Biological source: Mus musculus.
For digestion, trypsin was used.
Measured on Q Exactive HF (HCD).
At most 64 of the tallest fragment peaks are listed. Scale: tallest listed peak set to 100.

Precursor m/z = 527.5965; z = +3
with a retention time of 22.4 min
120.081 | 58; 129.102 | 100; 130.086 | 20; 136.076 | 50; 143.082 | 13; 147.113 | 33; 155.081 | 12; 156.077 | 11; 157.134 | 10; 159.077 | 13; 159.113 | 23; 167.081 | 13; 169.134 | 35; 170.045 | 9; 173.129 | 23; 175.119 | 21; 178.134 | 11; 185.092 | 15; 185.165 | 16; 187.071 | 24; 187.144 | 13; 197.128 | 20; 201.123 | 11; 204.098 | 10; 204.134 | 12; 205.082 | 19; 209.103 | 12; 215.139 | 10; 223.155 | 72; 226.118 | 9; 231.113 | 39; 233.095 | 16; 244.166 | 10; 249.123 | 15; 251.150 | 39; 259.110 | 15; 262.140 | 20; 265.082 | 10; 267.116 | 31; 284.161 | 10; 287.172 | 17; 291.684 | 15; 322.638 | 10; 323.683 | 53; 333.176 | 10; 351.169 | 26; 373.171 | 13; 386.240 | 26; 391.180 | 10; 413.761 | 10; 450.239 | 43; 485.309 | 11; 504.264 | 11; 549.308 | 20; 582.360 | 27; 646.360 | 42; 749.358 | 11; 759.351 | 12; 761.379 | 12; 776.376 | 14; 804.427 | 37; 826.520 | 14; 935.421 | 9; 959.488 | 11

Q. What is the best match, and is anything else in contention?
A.
  NPSHLEAADPVVM(ox)GK	high

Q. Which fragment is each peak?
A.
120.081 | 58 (?); 129.102 | 100 (y1-H2O+); 130.086 | 20 (y1-NH3+); 136.076 | 50 (?); 143.082 | 13 (?); 147.113 | 33 (y1+); 155.081 | 12 (?); 156.077 | 11 (?); 157.134 | 10 (?); 159.077 | 13 (?); 159.113 | 23 (?); 167.081 | 13 (?); 169.134 | 35 (?); 170.045 | 9 (?); 173.129 | 23 (?); 175.119 | 21 (?); 178.134 | 11 (?); 185.092 | 15 (?); 185.165 | 16 (?); 187.071 | 24 (?); 187.144 | 13 (?); 197.128 | 20 (?); 201.123 | 11 (?); 204.098 | 10 (?); 204.134 | 12 (y2+); 205.082 | 19 (?); 209.103 | 12 (?); 215.139 | 10 (?); 223.155 | 72 (?); 226.118 | 9 (?); 231.113 | 39 (?); 233.095 | 16 (?); 244.166 | 10 (?); 249.123 | 15 (?); 251.150 | 39 (?); 259.110 | 15 (?); 262.140 | 20 (?); 265.082 | 10 (?); 267.116 | 31 (?); 284.161 | 10 (?); 287.172 | 17 (y3-CH4SO+); 291.684 | 15 (y6-CH4SO++); 322.638 | 10 (?); 323.683 | 53 (y6++); 333.176 | 10 (?); 351.169 | 26 (y3+); 373.171 | 13 (?); 386.240 | 26 (y4-CH4SO+); 391.180 | 10 (?); 413.761 | 10 (?); 450.239 | 43 (y4+); 485.309 | 11 (y5-CH4SO+); 504.264 | 11 (?); 549.308 | 20 (y5+); 582.360 | 27 (y6-CH4SO+); 646.360 | 42 (y6+); 749.358 | 11 (b7+); 759.351 | 12 (?); 761.379 | 12 (y7+); 776.376 | 14 (?); 804.427 | 37 (?); 826.520 | 14 (?); 935.421 | 9 (b9+); 959.488 | 11 (?)

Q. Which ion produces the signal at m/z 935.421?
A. Ion b9+ is the peak at m/z 935.421: the first 9 residues (NPSHLEAAD), charge 1+.

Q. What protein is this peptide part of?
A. 2-oxoglutarate dehydrogenase complex component E1 (Ogdh, Q60597), residues 373 to 387.

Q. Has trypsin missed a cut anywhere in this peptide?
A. It has none.

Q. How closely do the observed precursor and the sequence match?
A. Calculated m/z 527.5961 implies an error of +0.8 ppm.